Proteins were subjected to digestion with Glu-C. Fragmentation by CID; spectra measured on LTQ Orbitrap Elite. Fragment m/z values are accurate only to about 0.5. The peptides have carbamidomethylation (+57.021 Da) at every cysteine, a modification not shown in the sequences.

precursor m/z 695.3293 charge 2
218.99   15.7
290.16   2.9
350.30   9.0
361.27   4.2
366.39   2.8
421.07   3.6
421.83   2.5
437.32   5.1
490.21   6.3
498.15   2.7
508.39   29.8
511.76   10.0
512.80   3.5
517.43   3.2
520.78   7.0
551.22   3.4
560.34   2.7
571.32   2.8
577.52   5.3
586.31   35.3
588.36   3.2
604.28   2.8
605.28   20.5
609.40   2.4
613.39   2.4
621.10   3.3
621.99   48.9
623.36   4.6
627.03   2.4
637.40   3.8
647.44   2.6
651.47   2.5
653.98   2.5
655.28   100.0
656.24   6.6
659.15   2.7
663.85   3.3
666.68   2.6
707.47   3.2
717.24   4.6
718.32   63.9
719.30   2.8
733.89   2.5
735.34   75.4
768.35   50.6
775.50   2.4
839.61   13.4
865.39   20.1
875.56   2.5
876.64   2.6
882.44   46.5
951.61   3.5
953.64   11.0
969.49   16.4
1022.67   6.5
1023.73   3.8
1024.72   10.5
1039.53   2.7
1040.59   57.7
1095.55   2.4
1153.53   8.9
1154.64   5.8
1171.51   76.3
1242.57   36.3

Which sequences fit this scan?
FAFANAIFSAMAE
ID confidence: 99%
Other candidates: none found

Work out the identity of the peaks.
350.30 = y3, 421.07 = y4, 508.39 = y5, 655.28 = y6, 768.35 = y7, 839.61 = y8, 953.64 = y9, 1024.72 = y10, 1171.51 = y11, 1242.57 = y12, 437.32 = b4, 551.22 = b5, 735.34 = b7, 882.44 = b8, 969.49 = b9, 1040.59 = b10, 490.21 = y5-H2O, 637.40 = y6-H2O, 604.28 = b6-H2O, 605.28 = b6-NH3, 717.24 = b7-H2O, 718.32 = b7-NH3, 865.39 = b8-NH3, 951.61 = b9-H2O, 707.47 = a7, 218.99 = y2 or b2, 1153.53 = b11-H2O or y11-H2O, 656.24 = y6 isotope, 719.30 = b7-NH3 isotope

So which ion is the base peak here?
For m/z 655.28, the assignment is y6: the last 6 residues (FSAMAE), charge 1+.

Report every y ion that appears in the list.
y3, y4, y5, y6, y7, y8, y9, y10, y11 and y12.

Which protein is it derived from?
ATP synthase subunit gamma, mitochondrial (atp3, O74754), residues 235 to 247.